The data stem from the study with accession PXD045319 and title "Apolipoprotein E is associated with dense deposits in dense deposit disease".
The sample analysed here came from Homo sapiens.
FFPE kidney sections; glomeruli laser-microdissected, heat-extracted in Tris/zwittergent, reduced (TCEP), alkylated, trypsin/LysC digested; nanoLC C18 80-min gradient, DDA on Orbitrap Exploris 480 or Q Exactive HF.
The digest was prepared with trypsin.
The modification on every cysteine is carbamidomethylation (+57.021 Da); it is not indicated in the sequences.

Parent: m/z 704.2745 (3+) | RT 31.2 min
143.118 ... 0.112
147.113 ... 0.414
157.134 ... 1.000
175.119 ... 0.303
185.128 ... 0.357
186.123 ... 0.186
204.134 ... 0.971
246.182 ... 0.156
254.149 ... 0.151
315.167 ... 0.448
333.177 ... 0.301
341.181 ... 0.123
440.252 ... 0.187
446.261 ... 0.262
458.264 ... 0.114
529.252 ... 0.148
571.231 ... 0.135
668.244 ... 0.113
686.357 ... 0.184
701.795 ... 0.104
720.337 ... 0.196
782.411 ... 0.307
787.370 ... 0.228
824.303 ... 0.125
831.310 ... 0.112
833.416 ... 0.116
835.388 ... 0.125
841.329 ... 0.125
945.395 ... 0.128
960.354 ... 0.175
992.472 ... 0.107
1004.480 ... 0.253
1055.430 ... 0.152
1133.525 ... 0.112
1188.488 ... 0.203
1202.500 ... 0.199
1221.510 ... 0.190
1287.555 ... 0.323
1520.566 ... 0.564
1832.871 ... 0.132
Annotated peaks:
y10	1287.555
y6	782.411
y1	175.119
y4	529.252
b14-H2O(2+)	831.310
y11(2+)	701.795
Interpretation: DFSDEDDCESEPRPPCR
Confidence: fairly confident, 85%
Mods: only the fixed ones; Elemental formula: C83H123N25O36S2; Explained intensity: 13%; Backbone bonds with an ion: 5 of 16; Source protein: Complement component C9 (C9, P02748); Position in protein: 127-143; Taxon: Homo sapiens; Observed mass: 2109.802 Da; Order not shown by the fragments: D1-D6, C8-E11, P12-R13, P14-C16